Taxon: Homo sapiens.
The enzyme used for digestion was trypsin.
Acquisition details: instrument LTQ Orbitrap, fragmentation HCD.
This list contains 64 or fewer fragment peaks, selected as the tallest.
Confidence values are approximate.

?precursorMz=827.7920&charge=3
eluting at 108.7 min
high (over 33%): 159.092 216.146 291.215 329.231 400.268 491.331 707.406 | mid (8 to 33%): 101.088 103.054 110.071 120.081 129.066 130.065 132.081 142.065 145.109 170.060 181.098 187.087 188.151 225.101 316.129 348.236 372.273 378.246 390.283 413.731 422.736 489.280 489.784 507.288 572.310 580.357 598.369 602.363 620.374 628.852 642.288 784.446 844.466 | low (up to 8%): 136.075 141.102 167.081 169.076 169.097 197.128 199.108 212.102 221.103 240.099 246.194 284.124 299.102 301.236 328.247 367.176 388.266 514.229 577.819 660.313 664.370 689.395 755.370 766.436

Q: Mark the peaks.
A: 291.215 [y1 +K(+144.10)] | 390.283 [y2 +V] | 491.331 [y3 +T] | 620.374 [y4 +E] | 707.406 [y5 +S] | 844.466 [y6 +H] | 422.736 [y6++] | 572.310 [y9++ +GLE] | 628.852 [y10++ +L] | 664.370 [y11++ +A] | 216.146 [b1 +(+144.10)-A] | 329.231 [b2 +L] | 400.268 [b3 +A] | 598.369 [b5 +PT] | 784.446 [b6 +W] | 602.363 [y4-H2O] | 689.395 [y5-H2O] | 413.731 [y6-H2O++] | 580.357 [b5-H2O] | 766.436 [b6-H2O] | 188.151 [a1] | 301.236 [a2] | 372.273 [a3] | 141.102 [internal AP-CO] | 169.097 [internal AP] | 181.098 [internal PT-H2O] | 199.108 [internal PT] | 316.129 [internal WE] | 514.229 [internal PTWE] | 642.288 [internal PTWEQ] | 755.370 [internal PTWEQL] | 110.071 [imm(H)] | 159.092 [imm(W)] | 145.109 [tag ion]

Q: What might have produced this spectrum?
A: (+144.10)-ALAPTWEQLALGLEHSETVK(+144.10)
Confidence in the match: 0.99

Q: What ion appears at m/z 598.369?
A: m/z 598.369 represents b5, namely the first 5 residues (ALAPT), charge 1+.